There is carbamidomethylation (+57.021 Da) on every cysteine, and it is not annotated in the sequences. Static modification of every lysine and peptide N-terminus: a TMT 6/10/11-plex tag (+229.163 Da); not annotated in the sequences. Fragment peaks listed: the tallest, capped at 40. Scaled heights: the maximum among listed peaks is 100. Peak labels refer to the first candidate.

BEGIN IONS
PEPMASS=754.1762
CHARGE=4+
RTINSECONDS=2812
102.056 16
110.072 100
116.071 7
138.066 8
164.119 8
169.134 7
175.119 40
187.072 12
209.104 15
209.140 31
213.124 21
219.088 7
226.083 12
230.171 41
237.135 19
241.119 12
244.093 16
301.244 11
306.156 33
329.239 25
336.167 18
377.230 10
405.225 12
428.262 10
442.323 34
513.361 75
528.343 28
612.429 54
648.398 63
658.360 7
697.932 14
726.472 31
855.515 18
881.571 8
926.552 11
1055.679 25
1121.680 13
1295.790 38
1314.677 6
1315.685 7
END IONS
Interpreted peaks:
Imm-H: 110.072
b3: 513.361
y9 2+: 648.398
b4: 612.429
intact tag: 230.171
y1: 175.119
y9: 1295.790
b2: 442.323
internal PAH: 306.156
b5: 726.472
internal HV-CO: 209.140
y7 2+: 528.343
b1: 329.239
y7: 1055.679
internal PE(me)-CO: 213.124
internal HV: 237.135
b6: 855.515
Imm-E: 102.056
internal NE: 244.093
internal AH: 209.104
y10 2+: 697.932
internal NE-H2O: 226.083
internal GE: 187.072
internal PE(me): 241.119
internal PAHV: 405.225
b7: 926.552
a1: 301.244
internal PVLVKD: 881.571
b11 13C: 1315.685
b11: 1314.677
Suggested sequence: VLAVNEAGESDPAHVPE(me)PVLVKDR (prob. 0.90)
PTMs: methylation on E17; Calculated mass: 3012.6650 Da; Error: +3.6 ppm; Matched intensity: 90%; Cleavages seen: 12 of 23; Organism: Mus musculus; Order not fixed by the main ion series: G8-D11, P12-H14, P16-E17, P18-D23

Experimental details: The biological material was derived from Mus musculus. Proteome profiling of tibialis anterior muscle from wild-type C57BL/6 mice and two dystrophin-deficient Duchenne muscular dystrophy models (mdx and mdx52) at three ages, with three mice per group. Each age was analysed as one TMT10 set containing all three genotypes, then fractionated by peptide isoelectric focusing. Recorded for this sample: strain: C57BL/6 background; material: tibialis anterior muscle; health: mixed: healthy and Duchenne muscular dystrophy models; time: 80 weeks of age; multiplexed genotypes: wild type, mdx, mdx52 (3 mice each); fraction: IEF fraction 69. Proteins were subjected to digestion with trypsin. Note that the data were acquired on Q Exactive with HCD fragmentation.